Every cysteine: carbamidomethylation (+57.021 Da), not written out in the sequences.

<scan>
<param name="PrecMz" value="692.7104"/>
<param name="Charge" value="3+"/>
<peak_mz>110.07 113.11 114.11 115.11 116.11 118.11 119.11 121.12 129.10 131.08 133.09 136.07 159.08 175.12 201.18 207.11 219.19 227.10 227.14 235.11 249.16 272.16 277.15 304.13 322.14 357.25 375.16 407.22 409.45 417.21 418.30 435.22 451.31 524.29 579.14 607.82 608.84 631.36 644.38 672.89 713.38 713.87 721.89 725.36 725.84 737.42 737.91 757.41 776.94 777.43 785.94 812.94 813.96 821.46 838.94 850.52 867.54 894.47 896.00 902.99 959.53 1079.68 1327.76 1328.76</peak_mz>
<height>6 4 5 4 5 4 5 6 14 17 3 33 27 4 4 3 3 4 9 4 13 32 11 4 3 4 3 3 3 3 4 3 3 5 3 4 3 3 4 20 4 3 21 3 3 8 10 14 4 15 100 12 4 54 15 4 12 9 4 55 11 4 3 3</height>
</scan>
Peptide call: SALYAPEGTYRPVASRPIK - 0.99
Formula: C94H150N26O27
Calculated monoisotopic mass: 2075.1164 Da
Bonds covered: 8 of 18
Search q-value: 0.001
Order not fixed by the main ion series: S1-A2, T9-R11, P12-K19
Ions assigned: 129.10 (y1-H2O) | 131.08 (a2) | 136.07 (Y immonium) | 159.08 (b2) | 207.11 (int YA-CO) | 227.10 (int PE) | 235.11 (int YA) | 249.16 (int LY-CO) | 272.16 (b3) | 277.15 (int LY) | 304.13 (int GTY-H2O) | 322.14 (int GTY) | 417.21 (b4-H2O) | 435.22 (b4) | 644.38 (y11^2+) | 672.89 (y12^2+) | 737.42 (y13^2+) | 737.91 (y13^2+ iso1) | 776.94 (y14-H2O^2+) | 777.43 (y14-NH3^2+) | 785.94 (y14^2+) | 812.94 (y15-NH3^2+) | 821.46 (y15^2+) | 867.54 (y8) | 894.47 (y16-NH3^2+) | 902.99 (y16^2+) | 959.53 (y17^2+)

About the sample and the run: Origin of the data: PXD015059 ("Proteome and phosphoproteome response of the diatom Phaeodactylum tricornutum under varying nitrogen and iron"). Conditions of this sample: organism: Phaeodactylum tricornutum; material: cells. Digest: trypsin. The mass spectrometer was LTQ Orbitrap Velos.